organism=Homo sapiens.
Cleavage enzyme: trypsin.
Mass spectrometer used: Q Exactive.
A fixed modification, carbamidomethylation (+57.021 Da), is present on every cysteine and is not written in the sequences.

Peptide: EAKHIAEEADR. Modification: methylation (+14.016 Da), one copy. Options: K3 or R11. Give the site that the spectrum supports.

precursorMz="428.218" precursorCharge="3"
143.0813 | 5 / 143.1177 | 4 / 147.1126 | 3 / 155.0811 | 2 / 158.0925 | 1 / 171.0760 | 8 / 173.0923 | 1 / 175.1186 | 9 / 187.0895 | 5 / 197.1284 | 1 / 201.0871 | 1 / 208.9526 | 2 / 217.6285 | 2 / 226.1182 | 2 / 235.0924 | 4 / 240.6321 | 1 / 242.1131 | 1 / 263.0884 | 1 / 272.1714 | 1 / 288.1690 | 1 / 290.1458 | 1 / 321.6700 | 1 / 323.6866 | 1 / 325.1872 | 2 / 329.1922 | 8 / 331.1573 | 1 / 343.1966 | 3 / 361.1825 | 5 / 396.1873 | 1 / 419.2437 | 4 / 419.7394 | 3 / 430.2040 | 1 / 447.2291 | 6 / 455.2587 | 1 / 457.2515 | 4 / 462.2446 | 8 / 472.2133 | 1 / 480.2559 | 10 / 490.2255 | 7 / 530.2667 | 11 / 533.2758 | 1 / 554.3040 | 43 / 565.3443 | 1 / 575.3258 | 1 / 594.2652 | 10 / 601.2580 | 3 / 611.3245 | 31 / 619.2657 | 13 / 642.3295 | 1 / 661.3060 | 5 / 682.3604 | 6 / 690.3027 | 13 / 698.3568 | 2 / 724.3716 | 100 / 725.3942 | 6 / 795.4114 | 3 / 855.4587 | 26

The modification is located at K3, i.e. EAK(me)HIAEEADR. Ion evidence (b4 at 480.2559, y5 at 619.2657 and y6 at 690.3027) fits K3, not R11.

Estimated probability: 0.85
Annotation: {"y6": 690.30, "y5": 619.27, "b4": 480.26, "y1": 175.12, "b4-H2O": 462.24, "y4": 490.23, "y3": 361.18, "b3": 343.20, "y5-H2O": 601.26, "b3-H2O": 325.19, "b5-H2O": 575.33, "b5-H2O++": 288.17, "y2": 290.15, "b6-H2O++": 323.69, "b4++": 240.63, "y1-NH3": 158.09, "a2": 173.09, "b2": 201.09, "y4-H2O": 472.21}